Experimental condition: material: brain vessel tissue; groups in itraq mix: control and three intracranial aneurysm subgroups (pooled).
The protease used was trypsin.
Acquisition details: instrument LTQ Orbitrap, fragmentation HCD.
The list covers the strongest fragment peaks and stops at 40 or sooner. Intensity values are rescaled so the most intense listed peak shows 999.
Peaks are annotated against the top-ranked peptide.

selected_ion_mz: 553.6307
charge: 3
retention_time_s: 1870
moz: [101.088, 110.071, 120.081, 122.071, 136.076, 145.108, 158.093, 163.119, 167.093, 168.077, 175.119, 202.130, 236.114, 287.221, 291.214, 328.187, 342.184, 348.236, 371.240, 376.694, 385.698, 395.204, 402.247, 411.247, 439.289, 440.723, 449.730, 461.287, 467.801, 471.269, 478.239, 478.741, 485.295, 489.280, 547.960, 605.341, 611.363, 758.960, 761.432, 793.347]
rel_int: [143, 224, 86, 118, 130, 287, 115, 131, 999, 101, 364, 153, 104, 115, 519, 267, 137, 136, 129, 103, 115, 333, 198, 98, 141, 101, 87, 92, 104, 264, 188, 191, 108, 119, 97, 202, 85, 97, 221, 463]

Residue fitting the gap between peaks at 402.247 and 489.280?
The observed gap, 87.033, agrees with the residue mass of serine (S), 87.032.

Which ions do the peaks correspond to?
y1 +R = 175.119, y3 +PV = 371.240, y5 +AY = 605.341, y7 +GV = 761.432, b3 +(itraq4)-LSG = 402.247, b4 +S = 489.280, b5++ +H(cam) = 342.184, b6++ +S = 385.698, b7++ +Q = 449.730, b8++ +G = 478.239, y1-NH3 = 158.093, b4-H2O = 471.269, b6-H2O++ = 376.694, b7-H2O++ = 440.723, a4 = 461.287, immonium H = 110.071, immonium Y = 136.076, intact tag = 145.108, b8++ 13C = 478.741

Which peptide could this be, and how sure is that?
(itraq4)-LSGSH(cam)SQGVAYPVR
Confidence in the match: fairly confident
Not ruled out: -

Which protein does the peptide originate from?
Basement membrane-specific heparan sulfate proteoglycan core protein (HSPG2, P98160), residues 2524 to 2537.